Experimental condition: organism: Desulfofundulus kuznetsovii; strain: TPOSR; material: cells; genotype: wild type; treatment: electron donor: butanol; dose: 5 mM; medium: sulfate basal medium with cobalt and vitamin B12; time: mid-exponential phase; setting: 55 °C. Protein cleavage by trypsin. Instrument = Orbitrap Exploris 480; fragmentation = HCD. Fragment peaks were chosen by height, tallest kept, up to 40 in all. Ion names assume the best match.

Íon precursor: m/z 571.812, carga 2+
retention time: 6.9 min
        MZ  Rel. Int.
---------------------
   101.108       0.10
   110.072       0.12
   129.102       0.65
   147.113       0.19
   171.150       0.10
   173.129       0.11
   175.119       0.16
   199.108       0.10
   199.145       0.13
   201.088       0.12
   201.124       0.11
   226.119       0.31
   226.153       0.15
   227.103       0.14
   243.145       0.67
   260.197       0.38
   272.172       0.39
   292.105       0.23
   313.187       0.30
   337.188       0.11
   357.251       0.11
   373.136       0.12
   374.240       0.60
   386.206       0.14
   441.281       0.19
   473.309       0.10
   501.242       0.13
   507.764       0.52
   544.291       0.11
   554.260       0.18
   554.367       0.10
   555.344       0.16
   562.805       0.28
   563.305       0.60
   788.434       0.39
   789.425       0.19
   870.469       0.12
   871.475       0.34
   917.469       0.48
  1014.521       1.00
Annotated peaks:
175.119 y1
788.434 y7
917.469 y8
1014.521 y9
507.764 y9^2+
226.153 b2
386.206 y7-NH3^2+
337.188 b3-H2O
101.108 a1
562.805 precursor-H2O^2+
563.305 precursor-NH3^2+
Top hit: KPEGQVELSR (fair)
Neutral mass: 1141.609 Da